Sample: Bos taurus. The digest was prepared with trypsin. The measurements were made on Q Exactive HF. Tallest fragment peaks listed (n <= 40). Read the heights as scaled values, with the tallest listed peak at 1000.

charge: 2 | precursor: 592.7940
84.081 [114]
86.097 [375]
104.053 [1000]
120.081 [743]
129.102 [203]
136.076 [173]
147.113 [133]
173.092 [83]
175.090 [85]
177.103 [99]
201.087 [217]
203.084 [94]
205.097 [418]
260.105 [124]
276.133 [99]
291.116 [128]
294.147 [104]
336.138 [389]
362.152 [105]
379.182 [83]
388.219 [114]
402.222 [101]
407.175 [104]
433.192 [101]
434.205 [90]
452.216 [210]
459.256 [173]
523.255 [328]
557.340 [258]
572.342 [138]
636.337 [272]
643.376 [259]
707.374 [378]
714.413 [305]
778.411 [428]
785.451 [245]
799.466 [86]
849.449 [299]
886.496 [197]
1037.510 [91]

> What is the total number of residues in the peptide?
The peptide is 12 residues long.

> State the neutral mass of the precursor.
1183.573 Da, which is the difference m/z − 1.00728 multiplied by 2.

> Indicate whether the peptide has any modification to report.
Yes. Modification(s): oxidation on M11.

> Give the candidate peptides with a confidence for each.
FGMAAALAGTM[Oxidation]K, 99%

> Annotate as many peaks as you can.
{"84.081": "imm. K-NH3", "86.097": "imm. L/I", "104.053": "imm. M", "120.081": "imm. F", "129.102": "y(1)-H2O", "147.113": "y(1)", "175.090": "int MA-CO", "177.103": "a(2)", "203.084": "int MA", "205.097": "b(2)", "260.105": "int GMA", "294.147": "y(2)", "336.138": "b(3)", "379.182": "a(4)", "388.219": "y(4)-CH4SO", "407.175": "b(4)", "434.205": "y(4)-H2O", "452.216": "y(4)", "459.256": "y(5)-CH4SO", "523.255": "y(5)", "572.342": "y(6)-CH4SO", "636.337": "y(6)", "643.376": "y(7)-CH4SO", "707.374": "y(7)", "714.413": "y(8)-CH4SO", "778.411": "y(8)", "785.451": "y(9)-CH4SO", "849.449": "y(9)", "1037.510": "y(11)"}

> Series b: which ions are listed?
b2, b3 and b4.

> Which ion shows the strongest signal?
m/z 104.053 = imm. M; the immonium ion of methionine.

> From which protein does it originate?
Very long-chain specific acyl-CoA dehydrogenase, mitochondrial (ACADVL, P48818), residues 342 to 353.

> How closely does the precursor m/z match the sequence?
The mass error is +0.4 ppm, as the calculated m/z is 592.7938.